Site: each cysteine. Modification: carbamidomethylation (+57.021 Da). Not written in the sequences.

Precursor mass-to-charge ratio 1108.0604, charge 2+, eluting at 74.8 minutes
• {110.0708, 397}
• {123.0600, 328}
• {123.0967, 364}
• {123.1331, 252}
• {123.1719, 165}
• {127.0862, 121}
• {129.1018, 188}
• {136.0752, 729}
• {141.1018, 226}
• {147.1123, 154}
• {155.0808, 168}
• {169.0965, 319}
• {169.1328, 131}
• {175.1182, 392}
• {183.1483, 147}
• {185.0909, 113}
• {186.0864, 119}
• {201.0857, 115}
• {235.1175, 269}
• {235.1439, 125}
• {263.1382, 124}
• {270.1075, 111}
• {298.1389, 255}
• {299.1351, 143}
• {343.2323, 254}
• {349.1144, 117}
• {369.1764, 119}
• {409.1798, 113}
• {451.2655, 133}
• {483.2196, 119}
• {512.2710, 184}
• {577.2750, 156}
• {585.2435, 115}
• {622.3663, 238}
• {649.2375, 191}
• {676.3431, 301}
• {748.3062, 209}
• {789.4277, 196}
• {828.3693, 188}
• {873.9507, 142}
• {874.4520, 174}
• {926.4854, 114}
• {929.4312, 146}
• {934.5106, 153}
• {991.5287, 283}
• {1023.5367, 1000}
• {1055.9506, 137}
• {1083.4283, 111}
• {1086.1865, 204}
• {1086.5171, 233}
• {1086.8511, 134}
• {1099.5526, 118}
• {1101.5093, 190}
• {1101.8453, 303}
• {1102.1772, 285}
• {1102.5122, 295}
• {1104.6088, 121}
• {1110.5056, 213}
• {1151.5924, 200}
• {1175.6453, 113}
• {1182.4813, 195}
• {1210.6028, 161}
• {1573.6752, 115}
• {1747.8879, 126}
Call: PSGGAGASGGAGAAAALGPGGTPGPPVR
Probability: 90%
Could also be: n/a
Explained intensity: 14% | Bonds covered: 8 of 27 | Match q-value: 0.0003 | Protein's organism: Homo sapiens | Measured neutral mass: 2214.106 Da
Ions assigned: 175.1182 is y1, 991.5287 is y11, 622.3663 is y6, 934.5106 is y10, 299.1351 is b4, 451.2655 is y4-NH3, 1104.6088 is y12, 1099.5526 is precursor-NH3^2+, 1175.6453 is y13, 185.0909 is b2, 409.1798 is b6-H2O

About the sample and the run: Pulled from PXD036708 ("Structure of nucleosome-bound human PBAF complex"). Species: Homo sapiens. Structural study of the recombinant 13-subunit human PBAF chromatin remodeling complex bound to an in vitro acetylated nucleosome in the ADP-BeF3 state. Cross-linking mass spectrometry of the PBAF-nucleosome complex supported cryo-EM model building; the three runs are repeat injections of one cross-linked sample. Conditions of this sample: strain: Expi293F; material: purified recombinant PBAF complex bound to acetylated nucleosome; treatment: DSS cross-linking with ADP-BeF3. Peptides were generated by digestion with trypsin. MS2 spectra: HCD, acquired on Q Exactive.